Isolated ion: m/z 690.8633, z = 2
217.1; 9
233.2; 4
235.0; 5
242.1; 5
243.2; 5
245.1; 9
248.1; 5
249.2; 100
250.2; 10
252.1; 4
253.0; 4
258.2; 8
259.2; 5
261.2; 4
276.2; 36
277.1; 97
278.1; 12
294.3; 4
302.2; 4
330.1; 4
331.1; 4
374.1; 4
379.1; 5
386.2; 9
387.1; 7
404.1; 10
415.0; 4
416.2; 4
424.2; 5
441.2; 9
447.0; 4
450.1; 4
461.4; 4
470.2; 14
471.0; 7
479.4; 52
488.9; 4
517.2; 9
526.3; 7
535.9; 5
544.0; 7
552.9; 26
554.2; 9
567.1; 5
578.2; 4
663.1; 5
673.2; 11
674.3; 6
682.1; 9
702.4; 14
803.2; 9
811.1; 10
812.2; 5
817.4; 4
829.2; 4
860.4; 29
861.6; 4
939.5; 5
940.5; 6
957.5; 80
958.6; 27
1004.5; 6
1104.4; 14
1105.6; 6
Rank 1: YLFPGTGQIQEK, probability 99%
PTMs: none; Share of listed intensity explained: 70%; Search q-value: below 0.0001; Protein match: Acetoin utilization protein AcuC (acuC, P39067); Protein positions: 197-208; Protein's organism: Bacillus subtilis; Neutral mass: 1379.712 Da
Identified fragments:
217.1; 9 = ?
233.2; 4 = ?
235.0; 5 = ?
242.1; 5 = ?
243.2; 5 = ?
245.1; 9 = ?
248.1; 5 = ?
249.2; 100 = a2
250.2; 10 = ?
252.1; 4 = ?
253.0; 4 = ?
258.2; 8 = y2-H2O
259.2; 5 = ?
261.2; 4 = ?
276.2; 36 = y2
277.1; 97 = b2
278.1; 12 = ?
294.3; 4 = ?
302.2; 4 = ?
330.1; 4 = ?
331.1; 4 = ?
374.1; 4 = ?
379.1; 5 = ?
386.2; 9 = y3-H2O
387.1; 7 = ?
404.1; 10 = y3
415.0; 4 = ?
416.2; 4 = ?
424.2; 5 = b3
441.2; 9 = ?
447.0; 4 = ?
450.1; 4 = ?
461.4; 4 = ?
470.2; 14 = y9-H2O²⁺
471.0; 7 = ?
479.4; 52 = y9²⁺
488.9; 4 = ?
517.2; 9 = y4
526.3; 7 = ?
535.9; 5 = ?
544.0; 7 = ?
552.9; 26 = y10²⁺
554.2; 9 = ?
567.1; 5 = ?
578.2; 4 = b5
663.1; 5 = ?
673.2; 11 = ?
674.3; 6 = ?
682.1; 9 = precursor-H2O²⁺
702.4; 14 = y6
803.2; 9 = ?
811.1; 10 = ?
812.2; 5 = ?
817.4; 4 = ?
829.2; 4 = ?
860.4; 29 = y8
861.6; 4 = y8 isotope
939.5; 5 = y9-H2O
940.5; 6 = y9-NH3
957.5; 80 = y9
958.6; 27 = y9 isotope
1004.5; 6 = ?
1104.4; 14 = y10
1105.6; 6 = b10

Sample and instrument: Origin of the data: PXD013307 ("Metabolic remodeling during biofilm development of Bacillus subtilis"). Species: Bacillus subtilis subsp. subtilis NCIB 3610 = ATCC 6051 = DSM 10. Conditions of this sample: strain: NCIB 3610; material: pellicle biofilm cells; time: 32 h. Digestion: trypsin. Fragmented using HCD. Fragment m/z values are accurate only to about 0.5.